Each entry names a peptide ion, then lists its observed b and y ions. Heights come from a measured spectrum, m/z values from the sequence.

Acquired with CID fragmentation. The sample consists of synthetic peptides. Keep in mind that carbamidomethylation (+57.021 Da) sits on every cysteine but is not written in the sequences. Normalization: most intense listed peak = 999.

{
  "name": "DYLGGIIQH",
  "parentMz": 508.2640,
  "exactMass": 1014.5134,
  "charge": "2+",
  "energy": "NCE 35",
  "mz_array": [156.077, 279.098, 284.135, 369.219, 392.182, 397.219, 449.203, 450.751, 567.325, 619.309, 624.346, 732.393, 737.430, 860.451],
  "intensity_array": [60, 509, 30, 150, 370, 260, 160, 50, 240, 160, 999, 50, 619, 30],
  "ion": ["y1", "b2", "y2", "y7(2+)", "b3", "y3", "b4", "y8(2+)", "y5", "b6", "y6", "b7", "y7", "b8"]
}

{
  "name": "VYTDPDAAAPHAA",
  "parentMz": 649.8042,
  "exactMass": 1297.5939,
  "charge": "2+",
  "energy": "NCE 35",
  "mz_array": [263.139, 298.151, 364.187, 395.204, 410.701, 466.241, 468.215, 479.214, 518.738, 537.278, 569.762, 576.266, 600.270, 605.280, 608.315, 691.293, 723.342, 762.330, 820.395, 833.368, 904.405, 935.422, 1001.457, 1036.469],
  "intensity_array": [240, 120, 110, 280, 140, 470, 50, 420, 200, 160, 70, 90, 260, 210, 100, 30, 50, 80, 999, 480, 280, 290, 10, 809],
  "ion": ["b2", "y3", "b3", "y4", "y9(2+)", "y5", "y10(2+)", "b4", "y11(2+)", "y6", "b11(2+)", "b5", "y12(2+)", "b12(2+)", "y7", "b6", "y8", "b7", "y9", "b8", "b9", "y10", "b10", "y11"]
}

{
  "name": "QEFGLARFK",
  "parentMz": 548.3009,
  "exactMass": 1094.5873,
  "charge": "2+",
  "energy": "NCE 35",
  "mz_array": [419.750, 475.248, 521.319, 691.425, 838.493],
  "intensity_array": [599, 999, 599, 599, 799],
  "ion": ["y7(2+)", "b8(2+)", "y4", "y6", "y7"]
}

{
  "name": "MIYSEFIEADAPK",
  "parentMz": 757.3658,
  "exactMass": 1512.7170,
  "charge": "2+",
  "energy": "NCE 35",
  "mz_array": [244.166, 245.132, 315.203, 408.195, 430.230, 495.227, 501.267, 624.270, 630.309, 635.304, 691.846, 743.393, 771.338, 884.422, 890.462, 1013.465, 1019.504, 1084.502, 1106.536, 1199.529, 1269.600, 1270.566, 1367.619, 1382.684],
  "intensity_array": [120, 130, 200, 130, 180, 60, 290, 160, 440, 440, 70, 410, 120, 240, 729, 210, 240, 180, 470, 320, 999, 589, 20, 30],
  "ion": ["y2", "b2", "y3", "b3", "y4", "b4", "y5", "b5", "y6", "y11(2+)", "y12(2+)", "y7", "b6", "b7", "y8", "b8", "y9", "b9", "y10", "b10", "y11", "b11", "b12", "y12"]
}

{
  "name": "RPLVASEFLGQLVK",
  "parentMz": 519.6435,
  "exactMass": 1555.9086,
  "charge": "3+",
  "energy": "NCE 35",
  "mz_array": [246.181, 329.218, 359.265, 377.216, 402.753, 450.751, 466.314, 467.274, 487.324, 507.293, 510.790, 535.803, 537.351, 544.345, 546.308, 599.833, 656.375, 657.429, 705.909, 753.425, 804.498, 900.494],
  "intensity_array": [60, 30, 30, 50, 80, 220, 20, 10, 40, 769, 30, 50, 30, 430, 20, 70, 320, 110, 999, 60, 60, 80],
  "ion": ["y2", "y6(2+)", "y3", "b7(2+)", "y7(2+)", "b8(2+)", "b4", "y8(2+)", "y4", "b9(2+)", "y9(2+)", "b10(2+)", "b5", "y5", "y10(2+)", "b11(2+)", "b12(2+)", "y6", "b13(2+)", "b7", "y7", "b8"]
}

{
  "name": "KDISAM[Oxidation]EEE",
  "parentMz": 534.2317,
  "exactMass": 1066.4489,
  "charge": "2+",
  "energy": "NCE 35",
  "mz_array": [244.129, 258.145, 277.103, 331.663, 357.213, 396.184, 406.146, 444.245, 460.705, 515.282, 553.181, 624.218, 662.318, 711.250, 791.360, 824.334, 920.403, 939.361],
  "intensity_array": [50, 20, 120, 70, 509, 90, 220, 240, 589, 559, 380, 160, 589, 490, 470, 70, 999, 30],
  "ion": ["b2", "b5(2+)", "y2", "b6(2+)", "b3", "b7(2+)", "y3", "b4", "b8(2+)", "b5", "y4", "y5", "b6", "y6", "b7", "y7", "b8", "y8"]
}

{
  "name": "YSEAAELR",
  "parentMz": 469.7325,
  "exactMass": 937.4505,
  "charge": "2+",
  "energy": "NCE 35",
  "mz_array": [175.119, 244.645, 251.103, 288.203, 344.685, 380.145, 388.201, 417.246, 451.182, 488.283, 522.219, 559.320, 651.262, 688.362, 764.346, 775.394],
  "intensity_array": [60, 20, 430, 190, 40, 110, 30, 310, 330, 629, 90, 679, 40, 999, 40, 260],
  "ion": ["y1", "y4(2+)", "b2", "y2", "y6(2+)", "b3", "y7(2+)", "y3", "b4", "y4", "b5", "y5", "b6", "y6", "b7", "y7"]
}

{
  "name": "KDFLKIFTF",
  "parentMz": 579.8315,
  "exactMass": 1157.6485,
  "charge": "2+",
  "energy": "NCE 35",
  "mz_array": [244.129, 267.134, 373.234, 391.198, 414.202, 446.768, 458.271, 497.292, 504.282, 515.784, 527.286, 632.377, 655.381, 745.461, 768.465, 892.529, 915.534, 993.577, 1030.561],
  "intensity_array": [276, 482, 34, 207, 241, 155, 52, 775, 465, 34, 69, 241, 276, 413, 172, 551, 396, 344, 999],
  "ion": ["b2", "y2", "b6(2+)", "b3", "y3", "b7(2+)", "y7(2+)", "b8(2+)", "b4", "y8(2+)", "y4", "b5", "y5", "b6", "y6", "b7", "y7", "b8", "y8"]
}

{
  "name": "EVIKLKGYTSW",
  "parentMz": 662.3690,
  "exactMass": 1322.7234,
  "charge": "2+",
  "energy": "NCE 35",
  "mz_array": [205.097, 229.118, 292.129, 342.202, 393.177, 470.297, 491.771, 548.313, 556.240, 560.324, 583.381, 597.848, 613.262, 711.476, 741.357, 768.498, 854.441, 931.561, 982.536, 1032.609, 1095.620, 1119.641],
  "intensity_array": [200, 200, 440, 80, 120, 120, 240, 879, 40, 200, 360, 200, 240, 240, 679, 80, 999, 240, 679, 320, 360, 200],
  "ion": ["y1", "b2", "y2", "b3", "y3", "b4", "y8(2+)", "y9(2+)", "y4", "b10(2+)", "b5", "y10(2+)", "y5", "b6", "y6", "b7", "y7", "b8", "y8", "b9", "y9", "b10"]
}